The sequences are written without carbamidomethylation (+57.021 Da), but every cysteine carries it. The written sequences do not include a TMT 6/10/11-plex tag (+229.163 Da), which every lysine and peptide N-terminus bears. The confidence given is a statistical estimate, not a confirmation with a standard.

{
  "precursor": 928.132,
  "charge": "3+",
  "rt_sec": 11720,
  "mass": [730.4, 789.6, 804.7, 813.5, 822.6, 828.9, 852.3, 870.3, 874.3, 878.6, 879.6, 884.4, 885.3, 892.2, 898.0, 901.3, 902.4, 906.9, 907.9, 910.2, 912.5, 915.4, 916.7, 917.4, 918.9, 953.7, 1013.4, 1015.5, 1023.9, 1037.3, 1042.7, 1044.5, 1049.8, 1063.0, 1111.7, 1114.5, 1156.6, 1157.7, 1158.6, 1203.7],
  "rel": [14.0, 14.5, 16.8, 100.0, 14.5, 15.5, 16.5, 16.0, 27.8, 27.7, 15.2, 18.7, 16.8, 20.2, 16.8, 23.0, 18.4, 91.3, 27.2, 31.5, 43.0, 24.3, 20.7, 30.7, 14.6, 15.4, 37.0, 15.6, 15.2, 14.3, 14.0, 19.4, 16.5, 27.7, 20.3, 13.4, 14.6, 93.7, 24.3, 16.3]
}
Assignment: ELEVTDQLPGQSDQPWEQALNR (confidence 60%)
Interpreted peaks: y14^2 (813.5), b8 (1157.7), y8 (1013.4), b8 iso1 (1158.6), b7 (1044.5), y15^2 (870.3), y6 (730.4)

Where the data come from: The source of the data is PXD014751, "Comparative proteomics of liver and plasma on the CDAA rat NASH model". Organism(s): Rattus norvegicus. Conditions of this sample: strain: Han Wistar (RjHan:WI); time: 12 weeks on diet; diet: CDAA and CSAA animals mixed in one TMT plex. Digestion: trypsin. The spectra come from Orbitrap Fusion Lumos, and fragmentation was by CID. Fragment m/z values are accurate only to about 0.5.